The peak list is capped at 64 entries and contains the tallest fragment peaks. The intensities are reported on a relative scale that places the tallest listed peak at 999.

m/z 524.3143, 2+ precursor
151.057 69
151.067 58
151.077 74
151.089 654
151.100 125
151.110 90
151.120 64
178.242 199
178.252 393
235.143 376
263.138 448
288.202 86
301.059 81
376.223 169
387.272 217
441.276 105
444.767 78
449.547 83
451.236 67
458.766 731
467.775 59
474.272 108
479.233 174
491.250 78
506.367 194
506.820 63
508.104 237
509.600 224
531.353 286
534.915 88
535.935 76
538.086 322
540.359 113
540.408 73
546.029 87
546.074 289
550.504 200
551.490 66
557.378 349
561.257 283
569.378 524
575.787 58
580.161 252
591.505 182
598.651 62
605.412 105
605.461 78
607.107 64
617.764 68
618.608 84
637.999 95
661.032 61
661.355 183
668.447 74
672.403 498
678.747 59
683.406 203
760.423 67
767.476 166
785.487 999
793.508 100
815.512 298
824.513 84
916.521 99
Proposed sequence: VYLDGIVRI (confidence 0.99)
Formula: C49H82N12O13
Calculated mass: 1046.6124 Da
Error: +1.5 ppm
Share of listed intensity explained: 37%
Cleavages seen: 6 of 8
Source protein: Microtubule-associated tyrosine carboxypeptidase 1 (MATCAP1, Q68EN5)
Organism: Homo sapiens
Measured neutral mass: 1046.614 Da
Residues whose order the peaks leave open: V1-Y2, G5-I6
Ions assigned:
235.143: a2
263.138: b2
288.202: y2
376.223: b3
387.272: y3
458.766: b8 2+
491.250: b4
557.378: y5
661.355: b6
672.403: y6
760.423: b7
767.476: y7-H2O
785.487: y7
916.521: b8

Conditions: This sample is of Homo sapiens origin. The sample: material: CD34-enriched hematopoietic progenitor cells from mobilized blood; clinical group: benign (no hematological malignancy); extract: HLA class I peptides (W6/32 immunoaffinity); method: nano-LC-MS/MS, Orbitrap Fusion Lumos, CID, positive. Keep in mind that nobody digested this sample with a protease before measuring it. Precursor fragmentation: CID.